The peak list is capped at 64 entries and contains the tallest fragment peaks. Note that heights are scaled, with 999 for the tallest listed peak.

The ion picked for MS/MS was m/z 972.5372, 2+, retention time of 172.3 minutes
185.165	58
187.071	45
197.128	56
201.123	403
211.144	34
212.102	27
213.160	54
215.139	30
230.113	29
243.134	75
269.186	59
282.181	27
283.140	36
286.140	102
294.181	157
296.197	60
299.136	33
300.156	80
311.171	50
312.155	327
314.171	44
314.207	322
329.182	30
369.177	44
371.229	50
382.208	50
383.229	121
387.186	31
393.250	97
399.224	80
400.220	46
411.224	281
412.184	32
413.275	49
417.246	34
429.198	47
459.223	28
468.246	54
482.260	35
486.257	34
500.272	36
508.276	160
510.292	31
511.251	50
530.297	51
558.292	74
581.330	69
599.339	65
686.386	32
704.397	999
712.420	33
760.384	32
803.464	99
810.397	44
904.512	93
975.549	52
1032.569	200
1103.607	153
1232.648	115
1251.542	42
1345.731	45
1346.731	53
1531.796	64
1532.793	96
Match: SLIVGELEAGATVPVDVFK, probability 0.99
Modifications: none
Monoisotopic mass: 1943.0615 Da
Explained intensity: 82%
Cleavages seen: 14 of 18
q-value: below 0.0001
Protein: Large ribosomal subunit protein uL3 (rplC, Q8KAH2)
Species: Chlorobaculum tepidum
Observed mass: 1943.060 Da
Residues the ladder does not order: S1-L2, G5-E6, P14-V15, F18-K19
Peak annotations:
| m/z | ion |
|---|---|
| 294.181 | y2+ |
| 393.250 | y3+ |
| 508.276 | y4+ |
| 704.397 | y6+ |
| 803.464 | y7+ |
| 904.512 | y8+ |
| 975.549 | y9+ |
| 1032.569 | y10+ |
| 1103.607 | y11+ |
| 1232.648 | y12+ |
| 1345.731 | y13+ |
| 1531.796 | y15+ |
| 201.123 | b2+ |
| 314.207 | b3+ |
| 413.275 | b4+ |
| 599.339 | b6+ |
| 712.420 | b7+ |
| 686.386 | y6-H2O+ |
| 296.197 | b3-H2O+ |
| 581.330 | b6-H2O+ |
| 185.165 | IV-CO internal |
| 187.071 | GE internal |
| 197.128 | VP internal |
| 212.102 | GAT-H2O internal |
| 213.160 | IV internal |
| 215.139 | EL-CO internal |
| 230.113 | GAT internal |
| 243.134 | EL internal |
| 286.140 | VGE internal |
| 300.156 | GEL internal |
| 312.155 | PVD internal |
| 314.171 | LEA internal |
| 329.182 | GATV internal |
| 399.224 | IVGE internal |
| 411.224 | VPVD internal |
| 429.198 | GELE internal |
| 558.292 | PVDVF internal |
| 1346.731 | y13+ iso1 |
| 1532.793 | y15+ iso1 |

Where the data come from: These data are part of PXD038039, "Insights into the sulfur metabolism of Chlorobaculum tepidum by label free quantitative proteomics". In terms of species, the sample is from Chlorobaculum tepidum TLS. Label-free proteomics of the green sulfur bacterium Chlorobaculum tepidum at different metabolic states: sulfur production (10 h), start (20 h) and end (40 h) of sulfur consumption after incubation. Whole cell lysates and purified extracellular sulfur globules were analysed. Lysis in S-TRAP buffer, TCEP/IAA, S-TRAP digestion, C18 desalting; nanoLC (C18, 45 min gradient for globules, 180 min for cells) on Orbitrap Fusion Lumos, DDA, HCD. Conditions of this sample: material: whole cell lysate; time: 20 hours post incubation. Digestion was done with trypsin. Fragmentation was carried out by HCD.